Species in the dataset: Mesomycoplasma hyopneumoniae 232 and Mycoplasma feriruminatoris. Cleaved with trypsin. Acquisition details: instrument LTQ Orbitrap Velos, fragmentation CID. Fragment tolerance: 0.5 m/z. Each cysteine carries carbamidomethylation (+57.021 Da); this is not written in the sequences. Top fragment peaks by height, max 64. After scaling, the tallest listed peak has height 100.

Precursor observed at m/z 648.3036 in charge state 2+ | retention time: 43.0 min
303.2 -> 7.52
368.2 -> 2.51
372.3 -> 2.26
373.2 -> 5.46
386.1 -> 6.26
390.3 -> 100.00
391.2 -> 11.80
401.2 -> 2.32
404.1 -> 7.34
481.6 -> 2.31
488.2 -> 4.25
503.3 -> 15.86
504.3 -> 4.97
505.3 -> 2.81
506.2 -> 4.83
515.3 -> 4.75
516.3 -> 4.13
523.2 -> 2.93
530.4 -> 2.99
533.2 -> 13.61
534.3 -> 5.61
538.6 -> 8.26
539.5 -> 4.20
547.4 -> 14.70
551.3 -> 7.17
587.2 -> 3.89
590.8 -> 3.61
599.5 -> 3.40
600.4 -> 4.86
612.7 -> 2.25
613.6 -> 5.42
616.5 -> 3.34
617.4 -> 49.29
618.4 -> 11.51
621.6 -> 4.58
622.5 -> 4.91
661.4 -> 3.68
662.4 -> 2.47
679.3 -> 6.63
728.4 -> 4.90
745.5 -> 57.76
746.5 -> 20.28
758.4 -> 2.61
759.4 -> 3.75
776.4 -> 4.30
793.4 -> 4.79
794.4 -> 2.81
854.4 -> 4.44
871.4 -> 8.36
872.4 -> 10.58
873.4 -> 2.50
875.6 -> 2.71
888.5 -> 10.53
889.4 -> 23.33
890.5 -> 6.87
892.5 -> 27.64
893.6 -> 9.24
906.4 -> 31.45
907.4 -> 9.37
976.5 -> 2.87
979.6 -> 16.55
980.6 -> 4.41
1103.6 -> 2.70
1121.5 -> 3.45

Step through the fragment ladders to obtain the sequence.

The precursor at m/z 648.3036, charge 2+, has a neutral mass of 1294.593 Da.

From a start of water plus a proton (19.018), the y ions read from the C-terminal end:
y2 303.2: +284.2 = a gap that fits F + H, or H + M(+15.99), or K/Q + R (order open)
y3 390.3: +87.1 = S
y4 503.3: +113.0 = L/I
y5 617.4: +114.1 = N
y6 745.5: +128.1 = K/Q
y7 892.5: +147.0 = F
y8 979.6: +87.1 = S
Last y ion to whole peptide (MH+): 316.0 = a gap that fits C(+57.02) + R (order open)

b series | from N-terminus | start H+ (1.007):
b 404.1: +403.1 = a gap of unknown composition
b 551.3: +147.2 = F
b 679.3: +128.0 = K/Q
b 793.4: +114.1 = N
b 906.4: +113.0 = L/I
b 1121.5: +215.1 = a gap that fits K/Q + S, or N + T (order open)
(MH+ - H2O) less the final b ion: 156.1 = R

Joining the ladders at b 1121.5 and y 303.2: 128.1 = K/Q

The steps fix <316.0>SF(K/Q)NLS(K/Q)R, where a mass stands for residues that they leave open. I and L are not distinguished.

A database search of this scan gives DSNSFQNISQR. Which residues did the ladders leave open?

- DSN: calculated 316.102, observed 316.0
Whole peptide: calculated 1294.590 Da, measured 1294.593.

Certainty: firm, 99%
Assigned peaks:
303.2 y2
372.3 y3-H2O
386.1 b4-H2O
390.3 y3
391.2 y3 isotope
404.1 b4
503.3 y4
504.3 y4 isotope
533.2 b5-H2O
538.6 y9-H2O++
547.4 y9++
551.3 b5
599.5 y5-H2O
600.4 y5-NH3
617.4 y5
618.4 y5 isotope
661.4 b6-H2O
679.3 b6
728.4 y6-NH3
745.5 y6
746.5 y6 isotope
776.4 b7-NH3
793.4 b7
794.4 b7 isotope
888.5 b8-H2O
889.4 b8-NH3
890.5 b8-NH3 isotope
892.5 y7
893.6 y7 isotope
906.4 b8
907.4 b8 isotope
976.5 b9-NH3
979.6 y8
980.6 y8 isotope
1121.5 b10